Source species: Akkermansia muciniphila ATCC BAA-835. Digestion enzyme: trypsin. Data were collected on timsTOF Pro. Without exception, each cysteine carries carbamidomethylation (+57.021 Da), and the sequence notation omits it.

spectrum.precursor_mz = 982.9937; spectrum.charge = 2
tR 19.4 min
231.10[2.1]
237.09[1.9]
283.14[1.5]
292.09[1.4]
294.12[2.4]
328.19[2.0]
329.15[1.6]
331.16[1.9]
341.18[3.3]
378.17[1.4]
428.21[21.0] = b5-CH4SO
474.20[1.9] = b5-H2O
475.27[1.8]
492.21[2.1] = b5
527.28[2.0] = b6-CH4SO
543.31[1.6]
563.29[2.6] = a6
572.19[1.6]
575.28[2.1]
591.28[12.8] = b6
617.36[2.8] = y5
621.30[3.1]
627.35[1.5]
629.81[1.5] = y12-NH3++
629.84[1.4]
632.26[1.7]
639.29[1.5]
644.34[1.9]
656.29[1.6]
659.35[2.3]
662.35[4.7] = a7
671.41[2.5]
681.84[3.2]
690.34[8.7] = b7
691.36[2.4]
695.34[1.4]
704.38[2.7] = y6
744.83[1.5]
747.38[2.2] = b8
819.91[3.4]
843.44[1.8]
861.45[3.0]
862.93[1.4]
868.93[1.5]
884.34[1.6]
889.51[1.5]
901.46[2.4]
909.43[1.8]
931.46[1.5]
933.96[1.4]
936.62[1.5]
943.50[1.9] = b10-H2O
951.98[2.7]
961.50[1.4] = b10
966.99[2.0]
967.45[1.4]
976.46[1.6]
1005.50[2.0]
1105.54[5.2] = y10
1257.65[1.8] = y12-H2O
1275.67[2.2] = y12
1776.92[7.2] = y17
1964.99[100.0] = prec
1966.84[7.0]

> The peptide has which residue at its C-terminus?
Arginine (R).

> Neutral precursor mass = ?
Take the m/z, subtract 1.00728, multiply what remains by 2, and you get 1963.973 Da.

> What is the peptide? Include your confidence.
TSVGM(+15.99)VVGLTNADSSILER
Estimated probability: 90%

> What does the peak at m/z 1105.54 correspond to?
The identity of the m/z 1105.54 peak is y10: the last 10 residues (TNADSSILER), charge 1+.